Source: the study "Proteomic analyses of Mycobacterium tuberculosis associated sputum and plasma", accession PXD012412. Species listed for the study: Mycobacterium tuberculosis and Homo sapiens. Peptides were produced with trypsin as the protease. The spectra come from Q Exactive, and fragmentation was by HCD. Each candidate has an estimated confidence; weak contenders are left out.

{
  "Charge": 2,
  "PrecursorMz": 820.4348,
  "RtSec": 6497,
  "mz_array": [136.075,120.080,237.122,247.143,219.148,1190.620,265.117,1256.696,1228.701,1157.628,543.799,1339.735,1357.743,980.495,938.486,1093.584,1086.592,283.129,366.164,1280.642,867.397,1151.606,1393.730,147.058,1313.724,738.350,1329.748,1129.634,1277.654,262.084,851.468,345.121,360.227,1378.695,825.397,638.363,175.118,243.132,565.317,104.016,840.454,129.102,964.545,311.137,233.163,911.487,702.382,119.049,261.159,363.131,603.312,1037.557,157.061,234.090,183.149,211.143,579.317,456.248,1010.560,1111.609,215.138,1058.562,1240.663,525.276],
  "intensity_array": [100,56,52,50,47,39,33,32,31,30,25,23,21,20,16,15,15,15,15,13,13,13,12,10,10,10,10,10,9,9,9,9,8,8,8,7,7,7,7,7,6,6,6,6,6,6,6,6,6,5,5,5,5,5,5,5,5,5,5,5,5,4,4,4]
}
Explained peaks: immonium Y 136.08; immonium F 120.08; b2 247.14; a2 219.15; y2-H2O 265.12; b11 1256.70; a11 1228.70; b10 1157.63; b9^2+ 543.80; b12-H2O 1339.74; b12 1357.74; y8 938.49; b9 1086.59; y2 283.13; y3-H2O 366.16; y11 1280.64; y10 1151.61; y12 1393.73; a12 1329.75; a10 1129.63; b3 360.23; int. LE 243.13; int. FL-CO 233.16; b6 702.38; int. FL 261.16; b5 603.31; y9 1037.56; b10^2+ 579.32; int. LE-CO 215.14
Assignment: VFLENVIRDAVTYT [0.99]
Mods: none; Monoisotopic mass: 1638.8617 Da; Error: -4.1 ppm; Explained intensity: 65%; Cleavages seen: 9 of 13; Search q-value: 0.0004; Precursor neutral mass: 1638.855 Da; Termini: one end was not made by the enzyme; Stretches of unproven order: V1-F2, I7-D9, Y13-T14